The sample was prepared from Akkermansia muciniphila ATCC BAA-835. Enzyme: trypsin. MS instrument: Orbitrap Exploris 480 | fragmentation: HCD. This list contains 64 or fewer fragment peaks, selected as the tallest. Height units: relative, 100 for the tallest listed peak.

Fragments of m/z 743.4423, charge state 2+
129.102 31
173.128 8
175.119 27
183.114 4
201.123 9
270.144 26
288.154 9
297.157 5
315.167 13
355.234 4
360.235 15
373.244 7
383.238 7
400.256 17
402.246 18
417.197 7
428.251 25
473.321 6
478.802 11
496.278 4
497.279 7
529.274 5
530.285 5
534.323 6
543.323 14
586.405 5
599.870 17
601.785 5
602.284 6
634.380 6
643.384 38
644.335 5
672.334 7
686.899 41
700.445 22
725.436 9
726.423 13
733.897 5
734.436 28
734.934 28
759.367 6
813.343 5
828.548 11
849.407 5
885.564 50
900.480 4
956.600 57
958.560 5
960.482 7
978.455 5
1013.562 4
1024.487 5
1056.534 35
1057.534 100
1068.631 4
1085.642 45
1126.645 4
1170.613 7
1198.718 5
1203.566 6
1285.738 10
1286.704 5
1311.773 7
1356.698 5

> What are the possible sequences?
* LSSLEAGKNLLGKR (confidence 0.99)

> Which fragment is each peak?
173.128 = a2, 175.119 = y1, 183.114 = b2-H2O, 201.123 = b2, 270.144 = b3-H2O, 288.154 = b3, 360.235 = y3, 417.197 = internal SSLE, 473.321 = y4, 478.802 = y9^2+, 530.285 = b5, 534.323 = y10-H2O^2+, 543.323 = y10^2+, 586.405 = y5, 599.870 = y11^2+, 634.380 = y12-H2O^2+, 643.384 = y12^2+, 686.899 = y13^2+, 700.445 = y6, 734.436 = parent-H2O^2+, 734.934 = parent-NH3^2+, 828.548 = y7, 885.564 = y8, 900.480 = b9, 956.600 = y9, 1013.562 = b10, 1068.631 = y10-NH3, 1085.642 = y10, 1126.645 = b11, 1198.718 = y11, 1311.773 = b13
Probable co-eluting peptide: KADIPSLSPEEAAR (2+, m/z 742.39): 315.167 = b3, 428.251 = b4, 672.334 = y6, 759.367 = y7, 1056.534 = y10